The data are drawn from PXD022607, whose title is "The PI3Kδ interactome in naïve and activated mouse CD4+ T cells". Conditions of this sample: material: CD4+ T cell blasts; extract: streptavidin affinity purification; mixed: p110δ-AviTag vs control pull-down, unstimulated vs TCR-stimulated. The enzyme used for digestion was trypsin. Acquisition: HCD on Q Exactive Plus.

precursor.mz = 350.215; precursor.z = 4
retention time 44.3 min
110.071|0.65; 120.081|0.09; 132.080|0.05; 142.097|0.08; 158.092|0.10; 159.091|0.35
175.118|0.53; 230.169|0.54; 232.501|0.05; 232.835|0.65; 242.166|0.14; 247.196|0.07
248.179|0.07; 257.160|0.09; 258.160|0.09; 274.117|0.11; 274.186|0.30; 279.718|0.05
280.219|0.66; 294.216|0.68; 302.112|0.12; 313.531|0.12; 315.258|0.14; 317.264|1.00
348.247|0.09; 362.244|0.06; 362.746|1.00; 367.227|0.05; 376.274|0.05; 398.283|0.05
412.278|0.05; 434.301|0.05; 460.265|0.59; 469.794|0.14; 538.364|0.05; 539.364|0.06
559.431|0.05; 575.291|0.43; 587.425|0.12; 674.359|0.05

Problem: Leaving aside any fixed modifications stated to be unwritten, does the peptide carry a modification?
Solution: Yes. On the peptide: a TMT 6/10/11-plex tag on the N-terminus and a TMT 6/10/11-plex tag on K1.

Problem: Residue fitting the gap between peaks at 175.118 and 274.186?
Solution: Here the gap is 99.068, a match for valine (V) with its residue mass of 99.068.

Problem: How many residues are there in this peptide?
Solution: It has 7 residues.

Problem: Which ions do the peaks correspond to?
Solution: 362.746: b2^2, 294.216: b1^2, 110.071: H immonium, 460.265: y3, 230.169: cleaved tag, 175.118: y1, 575.291: y4, 159.091: W immonium, 274.186: y2, 242.166: b2^3, 469.794: b4^2, 587.425: b1, 302.112: internal DW, 313.531: b4^3, 274.117: internal DW-CO, 158.092: y1-NH3, 257.160: y2-NH3, 559.431: a1, 412.278: b3^2, 674.359: y5

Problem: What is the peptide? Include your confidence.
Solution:
1. (+229.16)-K(+229.16)HVDWVR	very high

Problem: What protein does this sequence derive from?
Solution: Adenylyl cyclase-associated protein 1 (Cap1, P40124), residues 177 to 183.